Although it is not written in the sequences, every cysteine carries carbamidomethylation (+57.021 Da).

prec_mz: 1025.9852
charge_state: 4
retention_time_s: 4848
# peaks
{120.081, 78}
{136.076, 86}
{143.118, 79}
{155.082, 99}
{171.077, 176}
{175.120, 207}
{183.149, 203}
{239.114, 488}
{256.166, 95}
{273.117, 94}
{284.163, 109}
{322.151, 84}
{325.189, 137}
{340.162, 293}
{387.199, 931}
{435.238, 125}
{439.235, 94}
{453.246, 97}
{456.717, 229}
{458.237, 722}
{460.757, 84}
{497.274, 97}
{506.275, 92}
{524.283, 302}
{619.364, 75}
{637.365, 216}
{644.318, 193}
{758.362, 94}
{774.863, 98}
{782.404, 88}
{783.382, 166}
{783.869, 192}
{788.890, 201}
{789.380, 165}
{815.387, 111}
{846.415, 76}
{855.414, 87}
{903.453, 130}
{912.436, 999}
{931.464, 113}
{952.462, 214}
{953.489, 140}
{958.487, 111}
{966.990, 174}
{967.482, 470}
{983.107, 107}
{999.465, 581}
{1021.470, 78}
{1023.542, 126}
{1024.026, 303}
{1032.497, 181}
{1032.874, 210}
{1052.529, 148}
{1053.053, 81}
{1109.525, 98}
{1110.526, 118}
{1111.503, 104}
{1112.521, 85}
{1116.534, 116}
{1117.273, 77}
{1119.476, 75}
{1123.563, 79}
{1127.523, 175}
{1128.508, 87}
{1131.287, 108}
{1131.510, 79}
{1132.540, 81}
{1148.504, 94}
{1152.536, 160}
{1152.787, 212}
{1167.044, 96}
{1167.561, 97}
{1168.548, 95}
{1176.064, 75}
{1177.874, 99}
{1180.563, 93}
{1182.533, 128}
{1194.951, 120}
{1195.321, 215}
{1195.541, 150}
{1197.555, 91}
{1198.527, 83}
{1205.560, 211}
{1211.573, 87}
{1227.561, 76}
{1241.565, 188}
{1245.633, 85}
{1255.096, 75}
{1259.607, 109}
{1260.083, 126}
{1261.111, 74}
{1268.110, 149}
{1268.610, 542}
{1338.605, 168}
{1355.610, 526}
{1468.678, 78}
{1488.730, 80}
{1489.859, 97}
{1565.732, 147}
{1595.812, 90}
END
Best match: THTIAINNAN[Deamidated]TFQHQLGALGCSANPINNQSPGNWAPDR
How sure: unlikely, 35%
Next best: THTIAINN[Deamidated]ANTFQHQLGALGCSANPINNQSPGNWAPDR [unlikely, 20%]; THTIAIN[Deamidated]NANTFQHQLGALGCSANPINNQSPGNWAPDR [unlikely, 15%]; THTIAINNANTFQ[Deamidated]HQLGALGCSANPINNQSPGNWAPDR [unlikely, 10%]; something else [unlikely, 20%]
Ions assigned, assuming the first:
- 120.081: imm F
- 155.082: internal PG
- 175.120: y1
- 239.114: b2
- 273.117: y2-NH3
- 322.151: b3-H2O
- 325.189: internal NPI
- 340.162: b3
- 387.199: y3
- 435.238: b4-H2O
- 453.246: b4
- 456.717: y8++
- 458.237: y4
- 506.275: b5-H2O
- 524.283: b5
- 619.364: b6-H2O
- 637.365: b6
- 644.318: y5
- 758.362: y6
- 774.863: y14-NH3++
- 783.382: y14++
- 815.387: y7
- 903.453: b16++
- 912.436: y8
- 958.487: b18-H2O++
- 967.482: b18++
- 999.465: y9
- 1024.026: b19++
- 1052.529: b20++
- 1109.525: y10-H2O
- 1110.526: y10-H2O isotope
- 1111.503: y21-NH3++
- 1127.523: y10
- 1132.540: b21++
- 1167.044: b22-H2O++
- 1167.561: b22-NH3++
- 1176.064: b22++
- 1211.573: b23++
- 1241.565: y11
- 1259.607: b24-H2O++
- 1260.083: b24-NH3++
- 1268.610: b24++
- 1355.610: y12
- 1468.678: y13
- 1565.732: y14

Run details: Protein digestion was performed with trypsin. For these measurements the instrument was LTQ Orbitrap Velos.